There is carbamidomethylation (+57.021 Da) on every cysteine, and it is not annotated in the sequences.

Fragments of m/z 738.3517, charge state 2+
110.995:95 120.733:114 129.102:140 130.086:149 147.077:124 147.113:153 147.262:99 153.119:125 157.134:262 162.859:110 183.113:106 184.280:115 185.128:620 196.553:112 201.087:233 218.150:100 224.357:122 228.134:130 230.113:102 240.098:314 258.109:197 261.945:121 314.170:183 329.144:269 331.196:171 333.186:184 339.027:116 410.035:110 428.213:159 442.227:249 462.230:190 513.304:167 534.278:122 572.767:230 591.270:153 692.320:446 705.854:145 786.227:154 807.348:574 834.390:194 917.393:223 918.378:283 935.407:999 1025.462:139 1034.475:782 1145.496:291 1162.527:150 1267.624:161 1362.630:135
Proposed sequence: IAEQVQDTEETGR [0.99]
PTMs: none | Formula: C59H98N18O26 | Error: -0.8 ppm | Share of listed intensity explained: 69% | Cleavages seen: 10 of 12 | Protein: MMS19 nucleotide excision repair protein (MMS19, A0A671TTN8) | Species: Sparus aurata
Fragment annotation: [(157.13, "a2+"), (185.13, "b2+"), (201.09, "int AE"), (228.13, "int QV"), (230.11, "int EQ-CO"), (240.10, "int EQ-H2O"), (258.11, "int EQ"), (314.17, "b3+"), (329.14, "int AEQ"), (333.19, "y3+"), (428.21, "int AEQV"), (442.23, "b4+"), (462.23, "y4+"), (572.77, "y10-H2O++"), (591.27, "y5+"), (692.32, "y6+"), (807.35, "y7+"), (917.39, "y8-H2O+"), (918.38, "y8-NH3+"), (935.41, "y8+"), (1034.48, "y9+"), (1145.50, "y10-NH3+"), (1162.53, "y10+"), (1362.63, "y12+")]

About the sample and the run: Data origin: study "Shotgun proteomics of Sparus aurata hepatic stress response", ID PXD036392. Taxonomy: Sparus aurata. Peptides were generated by digestion with trypsin. The instrument was Q Exactive.